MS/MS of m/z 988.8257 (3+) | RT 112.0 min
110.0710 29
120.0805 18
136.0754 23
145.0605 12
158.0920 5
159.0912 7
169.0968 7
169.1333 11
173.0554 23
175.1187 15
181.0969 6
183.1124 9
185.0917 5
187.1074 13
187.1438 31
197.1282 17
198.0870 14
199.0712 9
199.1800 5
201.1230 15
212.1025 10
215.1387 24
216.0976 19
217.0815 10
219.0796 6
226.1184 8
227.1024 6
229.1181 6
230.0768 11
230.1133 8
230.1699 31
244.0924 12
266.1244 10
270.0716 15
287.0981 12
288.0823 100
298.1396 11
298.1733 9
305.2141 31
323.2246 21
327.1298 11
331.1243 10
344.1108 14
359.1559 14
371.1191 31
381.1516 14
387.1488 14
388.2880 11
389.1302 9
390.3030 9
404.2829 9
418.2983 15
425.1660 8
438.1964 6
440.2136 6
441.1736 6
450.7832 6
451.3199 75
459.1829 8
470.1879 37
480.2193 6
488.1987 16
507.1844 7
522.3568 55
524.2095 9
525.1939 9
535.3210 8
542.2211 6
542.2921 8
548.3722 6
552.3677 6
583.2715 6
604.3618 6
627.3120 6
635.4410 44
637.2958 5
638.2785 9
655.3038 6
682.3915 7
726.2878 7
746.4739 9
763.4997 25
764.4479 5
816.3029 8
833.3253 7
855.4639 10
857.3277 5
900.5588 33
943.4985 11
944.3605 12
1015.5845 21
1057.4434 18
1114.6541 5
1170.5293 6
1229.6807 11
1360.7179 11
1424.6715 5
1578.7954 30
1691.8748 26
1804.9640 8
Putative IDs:
- DGDVTITNDGATILSMMDVDHQIAK[+304.2071] (confident)
Formula: C118[13C]7H207N31[15N]2O45S2
Monoisotopic mass: 2963.4541 Da
Matched intensity: 61%
Backbone bonds with an ion: 16 of 24
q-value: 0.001
Protein match: T-complex protein 1 subunit epsilon (Cct5, P80316)
Peaks accounted for: 288.0823 is b3, 451.3199 is y1, 522.3568 is y2, 635.4410 is y3, 470.1879 is b5-H2O, 900.5588 is y5, 305.2141 is cleaved tag, 187.1438 is internal TI-CO, 1578.7954 is y11, 110.0710 is immonium H, 1691.8748 is y12, 763.4997 is y4, 215.1387 is internal TI, 173.0554 is b2, 1015.5845 is y6, 216.0976 is internal TN, 197.1282 is internal TI-H2O, 488.1987 is b5, 201.1230 is internal VT, 270.0716 is b3-H2O, 359.1559 is a4, 387.1488 is b4, 198.0870 is internal TN-H2O, 381.1516 is internal DHQ, 145.0605 is a2, 287.0981 is internal NDG, 244.0924 is internal DGA, 1229.6807 is y8, 230.0768 is internal ND, 1360.7179 is y9, 212.1025 is internal GAT-H2O, 331.1243 is internal TND, 266.1244 is internal HQ, 183.1124 is internal VT-H2O, 746.4739 is y4-NH3, 1804.9640 is y13, 230.1133 is internal GAT, 219.0796 is internal SM, 450.7832 is y5++, 480.2193 is internal VDHQ, 583.2715 is b6-H2O, 1114.6541 is y7

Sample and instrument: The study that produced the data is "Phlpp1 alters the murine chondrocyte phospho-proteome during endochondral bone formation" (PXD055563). Species: Mus musculus. The sample: material: chondrocytes; extract: total protein (unenriched); fraction: 07. The protease here was trypsin. Which instrument? Orbitrap Fusion Lumos.